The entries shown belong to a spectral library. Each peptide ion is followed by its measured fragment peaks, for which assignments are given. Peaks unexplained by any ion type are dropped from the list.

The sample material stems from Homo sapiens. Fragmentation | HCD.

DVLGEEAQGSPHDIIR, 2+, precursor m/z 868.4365
	(750.426; 1000) = y6
	(894.481; 979) = y8
	(1093.574; 575) = y10
	(1022.531; 469) = y9
	(215.103; 443) = b2
	(187.108; 389) = a2
	(1408.682; 320) = y13
	(761.389; 309) = y14++
	(1222.624; 305) = y11
	(837.458; 293) = y7
	(401.286; 277) = y3
	(175.119; 259) = y1
	(704.846; 200) = y13++
	(643.294; 178) = b6
	(288.202; 160) = y2
	(328.187; 158) = b3
	(385.208; 148) = b4
	(516.314; 146) = y4
	(859.422; 137) = prec-H2O++
	(714.330; 136) = b7
	(1005.511; 119) = y9-NH3
	(429.197; 117) = int(LGEE)
	(187.071; 115) = int(GE)
	(316.115; 115) = int(GEE)
	(514.250; 113) = b5
	(300.154; 106) = int(LGE)
	(611.811; 67) = y11++
	(1351.648; 65) = y12
	(1561.741; 55) = b15
	(387.152; 47) = int(GEEA)
	(496.242; 43) = b5-H2O
	(259.094; 41) = int(EE)
	(503.263; 40) = y9-NH3++
	(625.287; 39) = b6-H2O
	(547.287; 37) = y10++
	(486.253; 36) = a5
	(171.114; 25) = int(LG)
	(110.072; 17) = imm H
Certainty: 0.99

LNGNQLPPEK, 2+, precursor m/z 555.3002
	(470.259; 1000) = y4
	(882.461; 245) = y8
	(373.207; 142) = y3
	(228.133; 135) = b2
	(583.342; 90) = y5
	(996.508; 79) = y9
	(510.233; 42) = b5-NH3
	(147.112; 40) = y1
	(129.102; 40) = y1-H2O
	(452.250; 38) = y4-H2O
	(324.155; 37) = int(PPE)
	(211.107; 32) = b2-NH3
	(276.155; 29) = y2
	(200.139; 29) = a2
	(399.197; 28) = b4
	(623.316; 26) = b6-NH3
	(546.787; 24) = prec-NH3++
	(285.157; 20) = b3
Certainty: 0.99

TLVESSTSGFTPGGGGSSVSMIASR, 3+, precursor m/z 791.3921
	(631.814; 1000) = y14++
	(920.461; 460) = y9-NH3
	(664.348; 364) = y6
	(1262.621; 358) = y14
	(215.140; 270) = b2
	(1165.569; 238) = y13
	(682.341; 219) = y15++
	(187.145; 205) = a2
	(446.272; 130) = y4
	(120.081; 124) = imm F
	(622.807; 121) = y14-H2O++
	(763.415; 120) = y7
	(1108.552; 118) = y12
	(994.504; 110) = y10
	(919.470; 95) = y9-H2O
	(1051.524; 81) = y11
	(937.480; 79) = y9
	(844.405; 71) = b9-H2O
	(269.126; 68) = int(PGGG)
	(577.315; 66) = y5
	(314.209; 63) = b3
	(1244.620; 63) = y14-H2O
	(175.120; 61) = y1
	(1110.534; 39) = b11
	(212.104; 37) = int(PGG)
	(262.151; 35) = y2
Certainty: 0.99